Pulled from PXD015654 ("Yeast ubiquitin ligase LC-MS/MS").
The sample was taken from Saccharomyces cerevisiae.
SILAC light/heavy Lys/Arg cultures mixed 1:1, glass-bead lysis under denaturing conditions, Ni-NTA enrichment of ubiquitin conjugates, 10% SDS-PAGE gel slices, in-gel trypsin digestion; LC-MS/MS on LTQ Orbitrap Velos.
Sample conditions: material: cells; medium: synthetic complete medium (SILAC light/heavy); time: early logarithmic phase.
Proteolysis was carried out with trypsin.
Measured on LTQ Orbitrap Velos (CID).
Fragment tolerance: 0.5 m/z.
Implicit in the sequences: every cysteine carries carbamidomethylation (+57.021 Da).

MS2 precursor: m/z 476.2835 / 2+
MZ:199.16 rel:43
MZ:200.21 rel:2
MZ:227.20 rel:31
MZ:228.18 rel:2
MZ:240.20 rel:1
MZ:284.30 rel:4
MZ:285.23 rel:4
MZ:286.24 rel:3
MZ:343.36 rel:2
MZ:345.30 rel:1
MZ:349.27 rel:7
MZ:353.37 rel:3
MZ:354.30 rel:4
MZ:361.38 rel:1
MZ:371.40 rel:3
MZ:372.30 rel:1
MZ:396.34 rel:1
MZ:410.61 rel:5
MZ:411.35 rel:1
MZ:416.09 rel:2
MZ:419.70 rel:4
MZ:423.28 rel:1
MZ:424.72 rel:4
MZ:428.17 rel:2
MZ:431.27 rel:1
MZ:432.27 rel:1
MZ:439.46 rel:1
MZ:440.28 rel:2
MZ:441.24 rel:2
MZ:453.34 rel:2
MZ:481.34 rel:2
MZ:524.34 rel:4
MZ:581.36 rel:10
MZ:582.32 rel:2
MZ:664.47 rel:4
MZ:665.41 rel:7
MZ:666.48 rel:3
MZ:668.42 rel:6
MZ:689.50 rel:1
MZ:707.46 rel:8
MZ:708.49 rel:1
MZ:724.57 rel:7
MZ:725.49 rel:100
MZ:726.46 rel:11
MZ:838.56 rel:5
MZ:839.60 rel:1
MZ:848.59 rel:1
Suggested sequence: LLGSGAGGSVK(+6)
Match probability: 99%
PTMs: a heavy SILAC label on K11 | Calculated monoisotopic mass: 950.5492 Da | Mass error: +3.4 ppm | Intensity explained: 74% | Stretches of unproven order: A6-K11
What each peak is:
ion	m/z
y9	725.49
a2	199.16
b2	227.20
y9+i	726.46
y7	581.36
y9-H2O	707.46
y8	668.42
y10	838.56
y6	524.34
b3	284.30
b4	371.40
b4-H2O	353.37
y7+i	582.32
b4+i	372.30
y10+i	839.60